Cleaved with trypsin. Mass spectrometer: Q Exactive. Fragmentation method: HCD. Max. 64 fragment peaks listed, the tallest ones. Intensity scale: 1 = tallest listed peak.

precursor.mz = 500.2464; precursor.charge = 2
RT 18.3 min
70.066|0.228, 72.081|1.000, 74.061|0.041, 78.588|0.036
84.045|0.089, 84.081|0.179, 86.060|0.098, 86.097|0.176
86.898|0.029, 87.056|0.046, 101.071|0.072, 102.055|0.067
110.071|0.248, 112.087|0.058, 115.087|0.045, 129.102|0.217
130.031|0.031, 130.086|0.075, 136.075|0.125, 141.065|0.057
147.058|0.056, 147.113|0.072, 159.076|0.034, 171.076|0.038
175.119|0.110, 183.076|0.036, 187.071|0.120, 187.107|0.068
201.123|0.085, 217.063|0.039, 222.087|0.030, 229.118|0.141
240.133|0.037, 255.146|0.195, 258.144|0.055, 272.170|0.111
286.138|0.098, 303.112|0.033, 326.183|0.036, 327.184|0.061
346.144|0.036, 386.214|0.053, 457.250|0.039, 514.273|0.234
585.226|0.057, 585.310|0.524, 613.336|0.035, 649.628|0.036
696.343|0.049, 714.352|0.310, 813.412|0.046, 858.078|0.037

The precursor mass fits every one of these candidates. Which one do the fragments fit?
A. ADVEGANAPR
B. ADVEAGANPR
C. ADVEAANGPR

B, which is ADVEAGANPR. Number of matched b and y ions: 8 for A, 10 for B and 8 for C.

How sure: 99%
Peak annotations:
mz,ion
72.081,imm V
585.310,y6
714.352,y7
514.273,y5
70.066,imm P
255.146,y2-NH3
229.118,int(VE)
187.071,b2
272.170,y2
175.119,y1
286.138,b3
84.045,imm E-H2O
201.123,int(VE-CO)
102.055,imm E
112.087,imm R-NH3
258.144,a3
386.214,y3
696.343,y7-H2O
813.412,y8
87.056,imm N
457.250,y4
159.076,a2